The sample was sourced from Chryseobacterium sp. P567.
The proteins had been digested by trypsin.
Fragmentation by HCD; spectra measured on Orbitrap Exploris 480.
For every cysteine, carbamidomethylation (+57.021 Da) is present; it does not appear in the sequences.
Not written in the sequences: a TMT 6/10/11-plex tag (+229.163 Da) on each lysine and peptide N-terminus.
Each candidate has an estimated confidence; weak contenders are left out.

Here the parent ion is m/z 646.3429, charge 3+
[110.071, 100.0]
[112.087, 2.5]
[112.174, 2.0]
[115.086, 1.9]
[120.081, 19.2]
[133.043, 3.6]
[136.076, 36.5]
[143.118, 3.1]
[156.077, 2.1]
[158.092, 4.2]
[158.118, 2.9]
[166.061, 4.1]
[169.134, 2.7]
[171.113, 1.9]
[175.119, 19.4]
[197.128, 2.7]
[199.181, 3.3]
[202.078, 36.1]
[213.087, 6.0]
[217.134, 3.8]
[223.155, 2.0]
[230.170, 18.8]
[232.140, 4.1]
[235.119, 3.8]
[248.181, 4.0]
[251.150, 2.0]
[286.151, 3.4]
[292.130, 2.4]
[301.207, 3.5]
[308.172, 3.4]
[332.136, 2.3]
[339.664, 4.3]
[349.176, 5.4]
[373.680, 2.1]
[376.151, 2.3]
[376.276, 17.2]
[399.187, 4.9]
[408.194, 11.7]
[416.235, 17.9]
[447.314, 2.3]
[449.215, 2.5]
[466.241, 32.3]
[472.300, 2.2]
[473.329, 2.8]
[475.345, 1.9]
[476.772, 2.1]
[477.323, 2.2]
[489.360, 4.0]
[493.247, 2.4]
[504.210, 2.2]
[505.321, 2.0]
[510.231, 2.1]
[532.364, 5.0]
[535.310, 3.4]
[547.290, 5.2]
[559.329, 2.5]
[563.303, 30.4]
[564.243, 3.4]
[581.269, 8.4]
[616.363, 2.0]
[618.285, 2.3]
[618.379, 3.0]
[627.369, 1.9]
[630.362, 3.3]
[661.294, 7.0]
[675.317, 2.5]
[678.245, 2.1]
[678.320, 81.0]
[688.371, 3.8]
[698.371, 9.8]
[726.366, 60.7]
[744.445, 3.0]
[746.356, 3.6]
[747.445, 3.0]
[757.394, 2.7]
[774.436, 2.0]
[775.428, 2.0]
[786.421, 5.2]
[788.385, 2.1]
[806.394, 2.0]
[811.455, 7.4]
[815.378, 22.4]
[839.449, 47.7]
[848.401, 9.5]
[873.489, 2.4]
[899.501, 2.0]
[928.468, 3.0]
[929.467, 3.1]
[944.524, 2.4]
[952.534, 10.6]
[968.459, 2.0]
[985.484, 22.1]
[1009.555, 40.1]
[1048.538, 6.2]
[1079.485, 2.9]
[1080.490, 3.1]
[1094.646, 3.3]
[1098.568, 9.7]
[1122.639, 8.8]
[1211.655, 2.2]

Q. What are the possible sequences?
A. AN(+0.98)FYLIGIHPDYQR (prob. 0.99)

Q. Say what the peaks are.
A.
ion	m/z
y1	175.12
y3	466.24
y4	581.27
y5	678.32
y5^2	339.66
y6	815.38
y6^2	408.19
y7	928.47
y8	985.48
y8^2	493.25
y9	1098.57
y10	1211.66
b1	301.21
b2	416.24
b3	563.30
b4	726.37
b5	839.45
b6	952.53
b7	1009.56
b8	1122.64
y1-NH3	158.09
y2-NH3	286.15
y3-NH3	449.22
y4-NH3	564.24
y5-NH3	661.29
y6-H2O^2	399.19
y8-NH3	968.46
a3	535.31
a4	698.37
a5	811.46
a8	1094.65
internal IG-CO	143.12
internal IG	171.11
internal PD	213.09
internal IH-CO	223.16
internal HP	235.12
internal IH	251.15
internal YQ	292.13
internal GIH	308.17
internal PDY	376.15
internal PDYQ	504.21
immonium H	110.07
immonium R-NH3	112.09
immonium F	120.08
immonium Y	136.08
cleaved tag	230.17
y7 isotope	929.47

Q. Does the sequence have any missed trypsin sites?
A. No.

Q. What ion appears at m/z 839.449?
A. The identity of the m/z 839.449 peak is b5: the first 5 residues (ANFYL), charge 1+.

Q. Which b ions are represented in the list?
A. b1, b2, b3, b4, b5, b6, b7 and b8.

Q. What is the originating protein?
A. N-acetyltransferase (EG352_19035, A0AAD0YZ10, Chryseobacterium indologenes), residues 304 to 317 (other genes whose proteins hold it: 5).